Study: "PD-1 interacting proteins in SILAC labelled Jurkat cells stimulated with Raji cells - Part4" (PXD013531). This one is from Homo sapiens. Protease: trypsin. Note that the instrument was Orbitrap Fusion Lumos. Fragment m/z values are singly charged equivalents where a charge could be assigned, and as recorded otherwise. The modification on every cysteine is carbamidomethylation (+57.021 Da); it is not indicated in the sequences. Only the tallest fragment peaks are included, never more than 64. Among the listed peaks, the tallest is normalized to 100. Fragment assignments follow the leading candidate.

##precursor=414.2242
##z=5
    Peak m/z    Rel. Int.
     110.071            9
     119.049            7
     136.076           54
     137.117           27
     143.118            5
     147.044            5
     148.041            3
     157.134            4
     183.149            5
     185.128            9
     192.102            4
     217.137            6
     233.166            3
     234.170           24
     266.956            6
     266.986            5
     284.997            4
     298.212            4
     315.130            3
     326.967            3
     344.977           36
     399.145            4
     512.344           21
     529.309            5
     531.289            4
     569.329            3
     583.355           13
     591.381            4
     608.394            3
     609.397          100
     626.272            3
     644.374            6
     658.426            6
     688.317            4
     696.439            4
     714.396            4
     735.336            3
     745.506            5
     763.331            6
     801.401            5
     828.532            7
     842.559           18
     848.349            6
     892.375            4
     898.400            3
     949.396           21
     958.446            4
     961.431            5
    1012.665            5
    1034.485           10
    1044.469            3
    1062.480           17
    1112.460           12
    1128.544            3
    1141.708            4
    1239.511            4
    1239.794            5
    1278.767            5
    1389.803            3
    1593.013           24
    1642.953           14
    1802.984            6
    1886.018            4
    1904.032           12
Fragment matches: imm H = 110.071; imm Y = 136.076; y1 = 185.128; int. PK(+8.01) = 234.170; y2 = 298.212; int. TCH = 399.145; y4 = 512.344; y5-H2O = 591.381; y5 = 609.397; y6 = 745.506; y7 = 842.559; y9 = 1012.665; b9 = 1112.460; y10 = 1141.708; y11 = 1278.767; y12-NH3 = 1389.803; y14 = 1642.953; y15 = 1802.984; y16-H2O = 1886.018; y16 = 1904.032
Plausible peptides:
* YTCHVQHEGLPK(+8.01)PLTLR(+10.01) [99%]
Modified residues: a heavy SILAC label on K12 and a heavy SILAC label on R17 | Molecular formula: C79[13C]12H145N21[15N]6O25S | Calculated mass: 2066.0850 Da | Intensity explained: 50% | Cleavages seen: 13 of 16 | Observed mass: 2066.085 Da | Order not shown by the fragments: H4-Q6, L14-T15